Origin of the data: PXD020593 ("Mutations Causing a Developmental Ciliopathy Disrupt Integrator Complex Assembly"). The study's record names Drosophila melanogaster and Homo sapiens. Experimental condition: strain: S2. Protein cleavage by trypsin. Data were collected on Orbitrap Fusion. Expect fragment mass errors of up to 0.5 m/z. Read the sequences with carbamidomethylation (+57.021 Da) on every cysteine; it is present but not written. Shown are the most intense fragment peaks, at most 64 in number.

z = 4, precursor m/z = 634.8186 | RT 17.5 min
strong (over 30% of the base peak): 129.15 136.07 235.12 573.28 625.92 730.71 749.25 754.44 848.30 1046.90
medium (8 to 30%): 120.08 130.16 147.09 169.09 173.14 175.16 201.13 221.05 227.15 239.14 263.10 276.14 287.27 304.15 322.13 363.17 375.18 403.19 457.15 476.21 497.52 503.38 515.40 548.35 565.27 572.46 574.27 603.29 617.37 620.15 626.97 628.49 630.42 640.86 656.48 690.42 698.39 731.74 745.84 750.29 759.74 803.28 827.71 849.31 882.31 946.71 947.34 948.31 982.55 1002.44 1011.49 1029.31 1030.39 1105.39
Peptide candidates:
1. KDKFPNYLHHVQPEDDPLSTR - very high, 99%
Modifications: none
Chemical formula: C113H170N32O35
Calculated mass: 2535.2506 Da
Precursor mass error: -2.1 ppm
Bonds covered: 10 of 20
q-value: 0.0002
Protein: RNA-binding protein spenito (nito, Q7KMJ6)
Residues: 294-314
Organism: Drosophila melanogaster
Order not fixed by the main ion series: K1-H9, P13-E14
Peak identities: 175.16: y1 | 276.14: y2 | 363.17: y3 | 476.21: y4 | 573.28: y5 | 287.27: y5(2+) | 803.28: y7 | 1029.31: y9 | 515.40: y9(2+) | 572.46: b9(2+) | 640.86: b10(2+) | 690.42: b11(2+) | 982.55: b16(2+) | 1011.49: y9-18 | 227.15: b2-17 | 754.44: b12(2+) or b19(3+) | 630.42: parent-18(4+) | 120.08: Imm-F | 136.07: Imm-Y | 574.27: y5+i